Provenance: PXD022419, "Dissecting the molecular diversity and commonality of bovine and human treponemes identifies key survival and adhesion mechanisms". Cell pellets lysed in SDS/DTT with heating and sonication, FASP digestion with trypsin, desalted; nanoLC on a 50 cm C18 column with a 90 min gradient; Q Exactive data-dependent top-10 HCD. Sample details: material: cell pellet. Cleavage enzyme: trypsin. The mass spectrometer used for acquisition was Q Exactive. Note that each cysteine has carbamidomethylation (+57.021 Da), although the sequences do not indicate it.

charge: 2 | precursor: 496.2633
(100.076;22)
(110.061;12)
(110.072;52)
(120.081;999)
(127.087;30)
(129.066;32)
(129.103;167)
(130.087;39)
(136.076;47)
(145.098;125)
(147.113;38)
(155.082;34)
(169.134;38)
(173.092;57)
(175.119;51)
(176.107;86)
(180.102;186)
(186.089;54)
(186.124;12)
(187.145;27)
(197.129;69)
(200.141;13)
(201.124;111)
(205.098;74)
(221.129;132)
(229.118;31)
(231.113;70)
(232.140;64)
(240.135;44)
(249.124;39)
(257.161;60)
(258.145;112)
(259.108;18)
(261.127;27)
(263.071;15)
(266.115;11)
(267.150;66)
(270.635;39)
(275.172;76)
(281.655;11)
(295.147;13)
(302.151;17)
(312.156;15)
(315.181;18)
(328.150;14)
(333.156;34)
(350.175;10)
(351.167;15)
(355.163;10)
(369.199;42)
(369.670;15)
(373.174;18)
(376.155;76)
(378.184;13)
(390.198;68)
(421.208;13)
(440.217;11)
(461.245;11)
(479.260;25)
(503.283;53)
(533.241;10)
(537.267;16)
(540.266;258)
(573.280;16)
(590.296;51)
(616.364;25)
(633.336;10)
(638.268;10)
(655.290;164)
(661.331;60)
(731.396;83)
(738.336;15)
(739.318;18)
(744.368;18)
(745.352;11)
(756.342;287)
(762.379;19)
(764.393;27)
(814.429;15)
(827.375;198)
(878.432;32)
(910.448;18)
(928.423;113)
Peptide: LM(ox)DILDQK
Est. probability: 90%
Modifications: oxidation on M2; Chemical formula: C42H74N10O15S; Monoisotopic mass: 990.5056 Da; Mass error: +6.5 ppm; Share of listed intensity explained: 19%; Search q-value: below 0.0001; Stretches of unproven order: none
Fragment assignments:
  147.113 y1
  275.172 y2
  390.198 y3
  503.283 y4
  616.364 y5
  731.396 y6
  878.432 y7
  261.127 b2
  376.155 b3
  129.103 y1-H2O
  130.087 y1-NH3
  257.161 y2-H2O
  258.145 y2-NH3
  373.174 y3-NH3
  814.429 y7-CH4SO
  197.129 b2-CH4SO
  312.156 b3-CH4SO
Another precursor seems to contribute: KEFGQATFFTATDGNHGR (4+), giving y1 175.119, y2 232.140, y3 369.199, y5 540.266, b5 590.296, y6 655.290, b6 661.331, y7 756.342, b7 762.379, y8 827.375, y9 928.423